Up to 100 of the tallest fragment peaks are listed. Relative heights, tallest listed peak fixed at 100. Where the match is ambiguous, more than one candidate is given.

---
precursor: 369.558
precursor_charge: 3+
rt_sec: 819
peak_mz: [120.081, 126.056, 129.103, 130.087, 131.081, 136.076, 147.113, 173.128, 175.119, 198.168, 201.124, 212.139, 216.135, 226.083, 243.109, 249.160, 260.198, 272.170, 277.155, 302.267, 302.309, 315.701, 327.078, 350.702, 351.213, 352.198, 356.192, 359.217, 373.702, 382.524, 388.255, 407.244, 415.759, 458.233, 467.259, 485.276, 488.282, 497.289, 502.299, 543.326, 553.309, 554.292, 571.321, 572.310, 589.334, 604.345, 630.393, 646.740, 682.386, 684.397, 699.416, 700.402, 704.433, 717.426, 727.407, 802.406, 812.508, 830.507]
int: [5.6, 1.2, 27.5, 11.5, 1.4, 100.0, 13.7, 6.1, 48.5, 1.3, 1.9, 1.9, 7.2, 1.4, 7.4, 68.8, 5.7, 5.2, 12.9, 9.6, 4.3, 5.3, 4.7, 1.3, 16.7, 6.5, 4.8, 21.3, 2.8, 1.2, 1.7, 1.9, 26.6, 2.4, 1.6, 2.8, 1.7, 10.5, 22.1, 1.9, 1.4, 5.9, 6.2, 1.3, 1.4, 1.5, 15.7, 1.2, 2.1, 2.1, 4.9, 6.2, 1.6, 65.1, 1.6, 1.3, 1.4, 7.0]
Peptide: LYLSKNQLK
Reliability: confident, 99%
Mods: none; Chemical formula: C51H87N13O14; Calculated monoisotopic mass: 1105.6495 Da; Matched intensity: 76%; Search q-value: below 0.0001; Protein: Decorin (DCN, P07585); Position in protein: 134-142; Observed mass: 1105.652 Da; Order not shown by the fragments: none
Peak assignments: y1-H2O (129.103); y1-NH3 (130.087); imm(Y) (136.076); y1 (147.113); internal LS-CO (173.128); internal LS (201.124); internal SK (216.135); internal NQ (243.109); a2 (249.160); y2 (260.198); b2 (277.155); y5^2 (315.701); y6-NH3^2 (350.702); internal NQL (356.192); y6^2 (359.217); y3 (388.255); y7-NH3^2 (407.244); y7^2 (415.759); internal SKNQ (458.233); y4-NH3 (485.276); y8-H2O^2 (488.282); y8^2 (497.289); y4 (502.299); y5 (630.393); y6-H2O (699.416); y6-NH3 (700.402); y6 (717.426); y7 (830.507)

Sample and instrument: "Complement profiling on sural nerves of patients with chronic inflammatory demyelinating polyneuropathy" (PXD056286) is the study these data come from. The sample was obtained from Homo sapiens. Recorded for this sample: material: sural nerve. Digestion: trypsin. Run on Q Exactive HF, fragmented with HCD.